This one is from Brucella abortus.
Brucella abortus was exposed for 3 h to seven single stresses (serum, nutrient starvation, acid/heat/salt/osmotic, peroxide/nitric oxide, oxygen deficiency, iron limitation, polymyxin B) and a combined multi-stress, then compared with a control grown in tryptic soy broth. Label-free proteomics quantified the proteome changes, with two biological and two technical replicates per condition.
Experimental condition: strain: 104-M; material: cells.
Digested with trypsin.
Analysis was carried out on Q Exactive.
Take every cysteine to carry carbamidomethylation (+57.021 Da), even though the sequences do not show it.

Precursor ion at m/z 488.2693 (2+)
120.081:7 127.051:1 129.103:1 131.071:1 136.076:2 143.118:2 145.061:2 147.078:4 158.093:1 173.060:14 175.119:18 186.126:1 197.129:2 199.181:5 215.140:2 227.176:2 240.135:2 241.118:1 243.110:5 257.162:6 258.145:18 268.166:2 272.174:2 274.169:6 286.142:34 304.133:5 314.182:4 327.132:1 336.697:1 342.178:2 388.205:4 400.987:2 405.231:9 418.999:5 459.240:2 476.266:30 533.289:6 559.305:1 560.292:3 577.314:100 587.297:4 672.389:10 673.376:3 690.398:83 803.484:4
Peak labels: y1 at 175.119, y3 at 405.231, y4 at 476.266, y5 at 577.314, y6 at 690.398, y7 at 803.484, b3 at 286.142, y1-NH3 at 158.093, y2-NH3 at 257.162, y3-NH3 at 388.205, y4-NH3 at 459.240, y5-H2O at 559.305, y5-NH3 at 560.292, y6-H2O at 672.389, y6-NH3 at 673.376, y6-H2O 2+ at 336.697, a2 at 145.061, a3 at 258.145, internal LT-H2O at 197.129, internal LL-CO at 199.181, internal LT at 215.140, internal LL at 227.176, internal TAM at 304.133
Top hit: DGLLTAMVR, 99%
Modifications: none
Theoretical neutral mass: 974.5219 Da
Mass error: +2.2 ppm
Backbone bonds with an ion: 6 of 8
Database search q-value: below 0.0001
Species: Brucella abortus
Neutral mass: 974.524 Da